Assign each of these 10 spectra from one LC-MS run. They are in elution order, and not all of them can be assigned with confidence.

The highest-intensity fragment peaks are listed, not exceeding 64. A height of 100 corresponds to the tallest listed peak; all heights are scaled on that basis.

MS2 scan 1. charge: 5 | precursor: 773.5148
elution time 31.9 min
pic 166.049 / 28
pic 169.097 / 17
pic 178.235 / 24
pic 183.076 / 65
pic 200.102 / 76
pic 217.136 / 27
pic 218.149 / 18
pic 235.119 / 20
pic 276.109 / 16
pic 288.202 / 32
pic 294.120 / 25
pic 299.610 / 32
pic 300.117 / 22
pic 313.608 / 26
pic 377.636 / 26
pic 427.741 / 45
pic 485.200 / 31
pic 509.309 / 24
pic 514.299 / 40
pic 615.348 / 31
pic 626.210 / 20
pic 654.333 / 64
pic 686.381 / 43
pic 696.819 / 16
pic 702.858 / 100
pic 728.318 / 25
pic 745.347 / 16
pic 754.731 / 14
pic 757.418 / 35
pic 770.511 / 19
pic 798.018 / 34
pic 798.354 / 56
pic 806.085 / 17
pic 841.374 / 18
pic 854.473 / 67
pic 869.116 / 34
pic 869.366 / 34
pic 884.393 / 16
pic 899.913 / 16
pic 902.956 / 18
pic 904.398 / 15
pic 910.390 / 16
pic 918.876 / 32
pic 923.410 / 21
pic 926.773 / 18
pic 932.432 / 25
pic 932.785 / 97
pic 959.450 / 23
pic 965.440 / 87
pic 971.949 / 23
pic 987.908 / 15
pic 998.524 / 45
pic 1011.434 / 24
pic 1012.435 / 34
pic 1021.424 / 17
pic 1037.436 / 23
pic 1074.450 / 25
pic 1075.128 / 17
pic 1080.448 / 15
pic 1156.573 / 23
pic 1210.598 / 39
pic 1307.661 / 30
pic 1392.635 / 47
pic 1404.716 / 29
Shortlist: {"HSS[Phospho]PHQSEDEEEPRDGPLGEDSERYDEEEEAAK": 0.30, "HS[Phospho]SPHQSEDEEEPRDGPLGEDSERYDEEEEAAK": 0.30}
The site of the modification is ambiguous.
Assigned peaks under the best match: {"y2": 218.149, "b3-H3PO4": 294.120, "b5^2": 313.608, "b6^2": 377.636, "b5": 626.210, "y12^2": 728.318, "y21^3": 798.018, "y21^3+i": 798.354, "y18^2": 1012.435, "y27^3": 1037.436}

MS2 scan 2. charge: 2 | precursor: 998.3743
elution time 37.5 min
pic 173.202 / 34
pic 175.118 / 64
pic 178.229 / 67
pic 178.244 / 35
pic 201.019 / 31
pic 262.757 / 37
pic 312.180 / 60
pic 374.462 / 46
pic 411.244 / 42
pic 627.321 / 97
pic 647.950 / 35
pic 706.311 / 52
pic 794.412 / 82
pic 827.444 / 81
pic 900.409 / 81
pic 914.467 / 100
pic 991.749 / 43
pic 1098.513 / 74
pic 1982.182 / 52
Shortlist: {"IGSMS[Phospho]DES[Phospho]DSSLSEVHR": 0.55, "IGS[Phospho]MSDES[Phospho]DSSLSEVHR": 0.30}
The site of the modification is ambiguous.
Assigned peaks under the best match: {"y1": 175.118, "y2": 312.180, "y3": 411.244, "y5": 627.321, "y7": 827.444, "y8": 914.467, "y10-H3PO4": 1098.513}

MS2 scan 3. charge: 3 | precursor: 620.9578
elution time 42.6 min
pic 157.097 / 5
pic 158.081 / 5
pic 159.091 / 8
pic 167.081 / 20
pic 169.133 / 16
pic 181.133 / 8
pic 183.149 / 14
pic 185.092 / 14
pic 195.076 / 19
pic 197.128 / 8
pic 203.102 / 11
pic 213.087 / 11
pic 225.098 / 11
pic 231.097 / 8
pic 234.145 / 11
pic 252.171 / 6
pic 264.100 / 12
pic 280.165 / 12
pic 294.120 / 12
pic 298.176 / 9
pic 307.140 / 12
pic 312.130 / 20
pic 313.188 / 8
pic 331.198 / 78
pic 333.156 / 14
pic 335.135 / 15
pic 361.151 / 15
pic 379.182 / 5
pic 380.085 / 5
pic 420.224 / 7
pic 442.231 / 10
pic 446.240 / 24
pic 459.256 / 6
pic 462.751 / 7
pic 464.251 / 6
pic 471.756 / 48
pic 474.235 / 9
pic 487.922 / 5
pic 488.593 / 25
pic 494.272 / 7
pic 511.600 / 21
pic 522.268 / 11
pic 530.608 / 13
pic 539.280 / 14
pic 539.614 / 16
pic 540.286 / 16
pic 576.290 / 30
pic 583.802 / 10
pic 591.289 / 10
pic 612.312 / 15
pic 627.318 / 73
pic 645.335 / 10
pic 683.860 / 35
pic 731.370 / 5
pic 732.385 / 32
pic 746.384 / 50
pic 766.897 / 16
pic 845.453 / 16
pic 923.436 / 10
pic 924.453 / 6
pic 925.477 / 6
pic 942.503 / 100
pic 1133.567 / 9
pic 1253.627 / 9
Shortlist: {"ETS[Phospho]PISSHPVTWQPSK": 0.99}
Modified residues: phosphorylation on S3
Assigned peaks: {"y3-H2O^2": 157.097, "W immonium": 159.091, "int(PS-H2O)": 167.081, "int(PV-CO)": 169.133, "int(PS)": 185.092, "int(PV)": 197.128, "a2": 203.102, "b2-H2O": 213.087, "int(SH)": 225.098, "b2": 231.097, "y2": 234.145, "int(PIS-H2O)": 280.165, "int(SSH-H2O)": 294.120, "int(PIS)": 298.176, "int(SSH)": 312.130, "y3-H2O": 313.188, "y3": 331.198, "b3-H2O": 380.085, "y4-NH3": 442.231, "y4": 459.256, "y8-H2O^2": 462.751, "y8^2": 471.756, "y13^3": 488.593, "int(PISSH)": 522.268, "y9^2": 540.286, "y10^2": 583.802, "int(PVTWQ)": 612.312, "y11^2": 627.318, "y5": 645.335, "y12^2": 683.860, "y13^2": 732.385, "y6": 746.384, "y14-H3PO4^2": 766.897, "y7": 845.453, "y8-NH3": 925.477, "y8": 942.503, "y11": 1253.627}

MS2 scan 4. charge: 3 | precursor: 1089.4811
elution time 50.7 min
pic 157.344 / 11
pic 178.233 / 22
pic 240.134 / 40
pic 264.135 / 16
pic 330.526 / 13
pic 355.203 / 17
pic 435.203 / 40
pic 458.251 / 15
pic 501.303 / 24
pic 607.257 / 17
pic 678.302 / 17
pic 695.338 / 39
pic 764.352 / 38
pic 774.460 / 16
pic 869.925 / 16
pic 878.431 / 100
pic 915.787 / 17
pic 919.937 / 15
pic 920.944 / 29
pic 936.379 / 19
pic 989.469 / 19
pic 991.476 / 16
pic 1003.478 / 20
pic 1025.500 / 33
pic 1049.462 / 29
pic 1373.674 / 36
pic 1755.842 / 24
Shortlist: {"EKS[Phospho]PPDQSAVPNT[Phospho]PPSTPVKLEEAGDGC[Carbamidomethyl]AK": 0.65, "EKSPPDQS[Phospho]AVPNT[Phospho]PPSTPVKLEEAGDGC[Carbamidomethyl]AK": 0.20}
The site of the modification is ambiguous.
Assigned peaks under the best match: {"b2-H2O": 240.134, "y4": 435.203, "y6": 607.257, "b7-H3PO4": 764.352, "y17-NH3^2": 869.925, "y17^2": 878.431, "y18-H3PO4^2": 919.937, "y9": 936.379, "y20-H3PO4^2": 1025.500, "y10": 1049.462, "y13": 1373.674, "y17": 1755.842}

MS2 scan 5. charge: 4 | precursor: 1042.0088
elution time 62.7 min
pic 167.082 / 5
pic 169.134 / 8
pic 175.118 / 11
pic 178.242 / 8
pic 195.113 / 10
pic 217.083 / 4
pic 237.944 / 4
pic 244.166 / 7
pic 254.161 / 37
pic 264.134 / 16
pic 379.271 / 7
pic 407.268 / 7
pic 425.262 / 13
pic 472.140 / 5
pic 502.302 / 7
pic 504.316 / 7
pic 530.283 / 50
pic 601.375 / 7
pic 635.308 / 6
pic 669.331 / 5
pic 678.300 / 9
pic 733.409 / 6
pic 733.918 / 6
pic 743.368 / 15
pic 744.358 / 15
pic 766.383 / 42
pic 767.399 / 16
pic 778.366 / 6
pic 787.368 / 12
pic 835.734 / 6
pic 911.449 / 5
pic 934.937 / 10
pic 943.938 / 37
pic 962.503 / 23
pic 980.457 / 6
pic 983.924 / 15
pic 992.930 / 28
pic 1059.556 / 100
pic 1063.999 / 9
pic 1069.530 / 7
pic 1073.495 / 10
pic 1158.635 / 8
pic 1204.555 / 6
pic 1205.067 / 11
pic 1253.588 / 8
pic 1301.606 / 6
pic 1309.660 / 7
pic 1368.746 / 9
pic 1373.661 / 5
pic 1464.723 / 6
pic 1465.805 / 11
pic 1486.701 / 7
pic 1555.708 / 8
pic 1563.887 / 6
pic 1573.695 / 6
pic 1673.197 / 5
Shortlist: {"RPHHSQPASAC[Carbamidomethyl]GSLSPASQTS[Phospho]PPSPPPPLVPPVPEDLHR": 0.40, "RPHHSQPASAC[Carbamidomethyl]GSLSPAS[Phospho]QTSPPSPPPPLVPPVPEDLHR": 0.15, "RPHHSQPASAC[Carbamidomethyl]GSLSPASQTSPPS[Phospho]PPPPLVPPVPEDLHR": 0.10, "RPHHSQPASAC[Carbamidomethyl]GSLS[Phospho]PASQTSPPSPPPPLVPPVPEDLHR": 0.10}
The site of the modification is ambiguous.
Assigned peaks under the best match: {"y1": 175.118, "int(PP)": 195.113, "b2": 254.161, "int(PPLV)": 407.268, "y3": 425.262, "int(PPPPL)": 502.302, "int(PPPLV)": 504.316, "y9^2": 530.283, "int(PPPPLV)": 601.375, "y5": 669.331, "b13-H2O^2": 678.300, "y13^2": 733.409, "b6": 743.368, "y6": 766.383, "b15-H2O^2": 778.366, "b15^2": 787.368, "b8": 911.449, "y8": 962.503, "y9": 1059.556, "b21-H3PO4^2": 1063.999, "b10": 1069.530, "y10": 1158.635, "b24-H3PO4^2": 1204.555, "b24-H3PO4^2+i": 1205.067, "b26-H3PO4^2": 1301.606, "y12": 1368.746, "y13": 1465.805, "b14": 1486.701, "b15-H2O": 1555.708}

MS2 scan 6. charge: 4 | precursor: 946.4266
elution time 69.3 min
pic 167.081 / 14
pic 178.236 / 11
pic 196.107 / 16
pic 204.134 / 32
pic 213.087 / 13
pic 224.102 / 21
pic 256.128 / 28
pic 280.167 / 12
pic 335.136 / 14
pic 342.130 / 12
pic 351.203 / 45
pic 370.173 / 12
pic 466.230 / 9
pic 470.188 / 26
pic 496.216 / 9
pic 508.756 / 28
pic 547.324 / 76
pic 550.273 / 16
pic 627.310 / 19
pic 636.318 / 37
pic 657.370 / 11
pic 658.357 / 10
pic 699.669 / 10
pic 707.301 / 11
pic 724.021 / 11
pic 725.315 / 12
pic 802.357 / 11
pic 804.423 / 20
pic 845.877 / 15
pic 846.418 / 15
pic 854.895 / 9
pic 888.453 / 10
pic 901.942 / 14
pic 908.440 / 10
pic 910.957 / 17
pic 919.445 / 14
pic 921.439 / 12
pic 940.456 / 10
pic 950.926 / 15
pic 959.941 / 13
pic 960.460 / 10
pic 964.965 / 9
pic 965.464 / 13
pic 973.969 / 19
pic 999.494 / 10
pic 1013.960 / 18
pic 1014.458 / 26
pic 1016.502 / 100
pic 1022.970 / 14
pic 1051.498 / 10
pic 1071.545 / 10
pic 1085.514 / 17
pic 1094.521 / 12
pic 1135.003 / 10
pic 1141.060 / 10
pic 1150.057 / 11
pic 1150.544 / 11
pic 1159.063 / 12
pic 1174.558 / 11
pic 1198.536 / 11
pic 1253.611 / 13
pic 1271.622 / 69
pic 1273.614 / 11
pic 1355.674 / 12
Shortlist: {"EGS[Phospho]PLKEESLAREDSPLGS[Phospho]PGSQPGTPDEQPVFGK": 0.40, "EGSPLKEESLAREDS[Phospho]PLGS[Phospho]PGSQPGTPDEQPVFGK": 0.15, "EGS[Phospho]PLKEES[Phospho]LAREDSPLGSPGSQPGTPDEQPVFGK": 0.10, "EGS[Phospho]PLKEESLAREDS[Phospho]PLGSPGSQPGTPDEQPVFGK": 0.10}
The site of the modification is ambiguous.
Assigned peaks under the best match: {"y2": 204.134, "int(PD)": 213.087, "int(PGT)": 256.128, "int(PDE)": 342.130, "y3": 351.203, "int(PGSQ)": 370.173, "b5-H3PO4": 466.230, "int(PDEQ)": 470.188, "y9^2": 508.756, "y5": 547.324, "y10-H2O^2": 550.273, "y12-H2O^2": 627.310, "y12^2": 636.318, "y6-NH3": 658.357, "b14-H2O^2": 802.357, "y7": 804.423, "b15-H2O^2": 845.877, "b17-H3PO4^2": 910.957, "y8": 919.445, "y19-H3PO4^2": 940.456, "b17-H2O^2": 950.926, "b17^2": 959.941, "y9-NH3": 999.494, "y9": 1016.502, "b19-H3PO4^2": 1022.970, "y11": 1174.558, "y12-H2O": 1253.611, "y12": 1271.622}

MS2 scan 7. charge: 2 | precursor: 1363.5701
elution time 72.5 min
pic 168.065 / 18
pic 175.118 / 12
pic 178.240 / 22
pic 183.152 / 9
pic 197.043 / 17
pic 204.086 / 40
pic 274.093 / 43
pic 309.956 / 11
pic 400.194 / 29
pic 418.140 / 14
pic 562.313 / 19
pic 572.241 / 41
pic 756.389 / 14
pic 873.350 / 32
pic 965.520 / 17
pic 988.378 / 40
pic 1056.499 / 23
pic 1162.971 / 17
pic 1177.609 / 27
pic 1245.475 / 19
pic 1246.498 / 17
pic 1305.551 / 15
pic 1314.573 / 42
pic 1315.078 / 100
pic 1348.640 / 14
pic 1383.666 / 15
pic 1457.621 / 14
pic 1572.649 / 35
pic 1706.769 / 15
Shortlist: {"GRADGDWDDQEVLDYFS[Phospho]DKESAK": 0.75, "GRADGDWDDQEVLDYFSDKES[Phospho]AK": 0.15}
The site of the modification is ambiguous.
Assigned peaks under the best match: {"b4": 400.194, "y5": 562.313, "b6": 572.241, "b8": 873.350, "b9": 988.378, "y9-H3PO4": 1056.499, "b11": 1245.475, "b21-NH3^2": 1246.498, "precursor-H3PO4^2": 1314.573, "precursor-H3PO4^2+i": 1315.078, "y12-H3PO4": 1383.666, "b13": 1457.621, "b14": 1572.649}

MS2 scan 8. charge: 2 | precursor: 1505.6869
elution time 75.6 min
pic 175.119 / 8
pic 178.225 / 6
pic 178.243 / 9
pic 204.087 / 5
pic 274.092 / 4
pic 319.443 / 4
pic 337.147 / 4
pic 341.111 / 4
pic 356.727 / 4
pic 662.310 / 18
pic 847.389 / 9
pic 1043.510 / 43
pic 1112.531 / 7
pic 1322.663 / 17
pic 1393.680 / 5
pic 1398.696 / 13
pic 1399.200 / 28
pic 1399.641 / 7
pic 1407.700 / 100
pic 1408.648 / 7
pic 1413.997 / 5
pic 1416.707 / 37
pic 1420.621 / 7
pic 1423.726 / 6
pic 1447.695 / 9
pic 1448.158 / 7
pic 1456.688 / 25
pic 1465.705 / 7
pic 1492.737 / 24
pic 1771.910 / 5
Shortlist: {"GRIPIVAQNSEEES[Phospho]PLS[Phospho]PVGQPMGMAR": 0.85}
Modified residues: phosphorylation on S14 and phosphorylation on S17
Assigned peaks: {"y1": 175.119, "y6": 662.310, "y8": 847.389, "y10": 1043.510, "y11-H3PO4": 1112.531, "y13-H3PO4": 1322.663, "b13": 1423.726, "precursor-H3PO4^2": 1456.688, "b14-H3PO4": 1492.737}

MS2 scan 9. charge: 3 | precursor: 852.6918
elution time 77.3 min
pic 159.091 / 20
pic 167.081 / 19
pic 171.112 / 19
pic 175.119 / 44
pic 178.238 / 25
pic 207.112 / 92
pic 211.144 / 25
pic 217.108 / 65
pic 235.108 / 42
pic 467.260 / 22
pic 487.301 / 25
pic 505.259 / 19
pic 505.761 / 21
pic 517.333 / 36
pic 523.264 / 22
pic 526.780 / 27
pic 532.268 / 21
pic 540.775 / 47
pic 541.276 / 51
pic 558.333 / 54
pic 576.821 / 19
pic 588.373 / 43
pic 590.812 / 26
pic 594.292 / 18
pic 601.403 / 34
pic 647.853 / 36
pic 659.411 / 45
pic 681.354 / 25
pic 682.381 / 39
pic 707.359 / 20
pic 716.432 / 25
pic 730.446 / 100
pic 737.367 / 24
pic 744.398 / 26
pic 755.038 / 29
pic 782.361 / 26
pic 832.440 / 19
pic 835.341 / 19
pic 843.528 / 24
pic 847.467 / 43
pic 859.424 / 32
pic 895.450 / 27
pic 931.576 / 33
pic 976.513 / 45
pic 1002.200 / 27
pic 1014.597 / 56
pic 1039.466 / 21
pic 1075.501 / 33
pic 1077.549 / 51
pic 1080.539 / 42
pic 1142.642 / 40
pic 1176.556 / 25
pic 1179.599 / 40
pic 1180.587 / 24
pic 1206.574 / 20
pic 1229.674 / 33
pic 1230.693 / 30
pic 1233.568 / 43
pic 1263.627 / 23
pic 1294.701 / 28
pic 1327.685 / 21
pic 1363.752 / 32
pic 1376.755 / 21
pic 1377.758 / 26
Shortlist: {"SFFTDGS[Phospho]LDSWGTSEDADAPSKR": 0.35, "SFFTDGSLDS[Phospho]WGTSEDADAPSKR": 0.25, "SFFT[Phospho]DGSLDSWGTSEDADAPSKR": 0.25}
The site of the modification is ambiguous.
Assigned peaks under the best match: {"W immonium": 159.091, "y1": 175.119, "a2": 207.112, "b2": 235.108, "y4": 487.301, "y5": 558.333, "y7": 744.398, "y8": 859.424, "y10": 1075.501, "y11": 1176.556, "y12": 1233.568}
Probable second peptide in the scan: TKEQASHLGGAVFSGAGNIAAATGLVK, charge 3, m/z 852.46; its peaks: y5 517.333, y6 588.373, y7 659.411, y8 730.446, y9 843.528, y11 1014.597, b11 1080.539, y14 1229.674, y15 1376.755

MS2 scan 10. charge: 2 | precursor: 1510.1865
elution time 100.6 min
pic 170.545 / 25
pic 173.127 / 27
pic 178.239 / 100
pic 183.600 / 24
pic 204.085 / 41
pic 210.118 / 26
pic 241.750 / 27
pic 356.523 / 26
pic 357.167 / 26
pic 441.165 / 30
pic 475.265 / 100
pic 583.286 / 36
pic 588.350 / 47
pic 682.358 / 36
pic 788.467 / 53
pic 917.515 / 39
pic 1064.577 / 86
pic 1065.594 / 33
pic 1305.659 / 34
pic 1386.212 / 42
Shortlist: {"VGAGS[Phospho]QTVETGSETEEEAIFESLIWAAK": 0.40, "VGAGSQT[Phospho]VETGSETEEEAIFESLIWAAK": 0.20, "VGAGSQTVETGS[Phospho]ETEEEAIFESLIWAAK": 0.15, "VGAGSQTVETGSET[Phospho]EEEAIFESLIWAAK": 0.10}
The site of the modification is ambiguous.
Assigned peaks under the best match: {"y4": 475.265, "b7-H3PO4": 583.286, "y5": 588.350, "b8-H3PO4": 682.358, "y7": 788.467, "y8": 917.515, "y9": 1064.577}

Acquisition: Sampled organism(s): Mus musculus. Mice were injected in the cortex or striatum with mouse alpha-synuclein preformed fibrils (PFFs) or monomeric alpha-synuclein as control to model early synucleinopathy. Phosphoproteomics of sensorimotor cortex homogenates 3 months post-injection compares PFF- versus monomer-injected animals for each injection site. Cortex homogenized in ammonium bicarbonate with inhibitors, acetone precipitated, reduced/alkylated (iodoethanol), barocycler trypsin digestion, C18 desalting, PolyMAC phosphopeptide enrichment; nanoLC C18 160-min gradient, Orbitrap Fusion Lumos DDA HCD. Conditions of this sample: strain: C57; material: sensorimotor cortex homogenate; treatment: alpha-synuclein preformed fibrils; time: 3 months post-injection; extract: phosphopeptide enrichment (PolyMAC). The protease here was trypsin. The mass spectrometer used was Orbitrap Fusion Lumos, with HCD as the fragmentation method.